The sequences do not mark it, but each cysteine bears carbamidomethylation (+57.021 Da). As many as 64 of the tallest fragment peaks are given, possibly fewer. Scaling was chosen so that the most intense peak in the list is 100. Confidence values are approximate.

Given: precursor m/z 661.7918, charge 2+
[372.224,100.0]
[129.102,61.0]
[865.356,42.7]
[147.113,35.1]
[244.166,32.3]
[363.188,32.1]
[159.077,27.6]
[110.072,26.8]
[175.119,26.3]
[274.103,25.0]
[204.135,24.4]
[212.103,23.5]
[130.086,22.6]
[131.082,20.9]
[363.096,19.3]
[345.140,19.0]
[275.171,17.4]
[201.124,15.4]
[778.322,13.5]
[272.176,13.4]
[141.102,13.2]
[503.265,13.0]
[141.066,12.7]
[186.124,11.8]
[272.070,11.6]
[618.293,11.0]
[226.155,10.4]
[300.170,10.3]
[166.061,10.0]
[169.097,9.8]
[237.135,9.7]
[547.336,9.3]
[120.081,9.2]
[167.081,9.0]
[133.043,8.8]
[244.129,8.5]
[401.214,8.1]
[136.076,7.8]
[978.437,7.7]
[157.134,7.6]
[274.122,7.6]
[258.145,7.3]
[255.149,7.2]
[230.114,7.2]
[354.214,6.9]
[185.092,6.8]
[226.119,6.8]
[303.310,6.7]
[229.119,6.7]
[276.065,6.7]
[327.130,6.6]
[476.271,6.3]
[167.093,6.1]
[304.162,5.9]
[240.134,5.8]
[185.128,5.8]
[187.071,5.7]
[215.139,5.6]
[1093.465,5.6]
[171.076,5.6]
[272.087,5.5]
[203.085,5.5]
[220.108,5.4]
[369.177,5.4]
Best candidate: ASADLSCDMPAGK
Chance of being right: 99%
Could also be: none found
Theoretical neutral mass: 1321.5642 Da; Precursor error: +3.6 ppm; Protein: Uncharacterized protein C1orf87 homolog (Gm12695, A2AGB2); Protein positions: 389-401; Order not shown by the fragments: A1-S2
Peaks accounted for:
[372.224,100.0] (y4)
[129.102,61.0] (y1-H2O)
[865.356,42.7] (y8)
[147.113,35.1] (y1)
[244.166,32.3] (unassigned)
[363.188,32.1] (unassigned)
[159.077,27.6] (b2)
[110.072,26.8] (unassigned)
[175.119,26.3] (unassigned)
[274.103,25.0] (int. SAD)
[204.135,24.4] (y2)
[212.103,23.5] (b3-H2O)
[130.086,22.6] (y1-NH3)
[131.082,20.9] (a2)
[363.096,19.3] (int. SCD)
[345.140,19.0] (b4)
[275.171,17.4] (y3)
[201.124,15.4] (int. LS)
[778.322,13.5] (y7)
[272.176,13.4] (unassigned)
[141.102,13.2] (int. PA-CO)
[503.265,13.0] (y5)
[141.066,12.7] (b2-H2O)
[186.124,11.8] (y2-H2O)
[272.070,11.6] (unassigned)
[618.293,11.0] (y6)
[226.155,10.4] (unassigned)
[300.170,10.3] (unassigned)
[166.061,10.0] (unassigned)
[169.097,9.8] (int. PA)
[237.135,9.7] (unassigned)
[547.336,9.3] (unassigned)
[120.081,9.2] (unassigned)
[167.081,9.0] (unassigned)
[133.043,8.8] (C(cam) immonium)
[244.129,8.5] (unassigned)
[401.214,8.1] (unassigned)
[136.076,7.8] (unassigned)
[978.437,7.7] (y9)
[157.134,7.6] (unassigned)
[274.122,7.6] (unassigned)
[258.145,7.3] (y3-NH3)
[255.149,7.2] (unassigned)
[230.114,7.2] (b3)
[354.214,6.9] (y4-H2O)
[185.092,6.8] (unassigned)
[226.119,6.8] (int. PAG)
[303.310,6.7] (unassigned)
[229.119,6.7] (int. DL)
[276.065,6.7] (int. CD)
[327.130,6.6] (b4-H2O)
[476.271,6.3] (unassigned)
[167.093,6.1] (unassigned)
[304.162,5.9] (unassigned)
[240.134,5.8] (unassigned)
[185.128,5.8] (unassigned)
[187.071,5.7] (int. AD)
[215.139,5.6] (unassigned)
[1093.465,5.6] (y10)
[171.076,5.6] (unassigned)
[272.087,5.5] (unassigned)
[203.085,5.5] (unassigned)
[220.108,5.4] (unassigned)
[369.177,5.4] (unassigned)

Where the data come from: This sample is of Mus musculus origin. Sample details: strain: C57BL/6J; material: isolated lung alveolar type 2 cells; genotype: Sftpc I73T knock-in (I73T/CreERT). The protein sample was treated with trypsin for digestion. These are HCD spectra acquired on Q Exactive HF.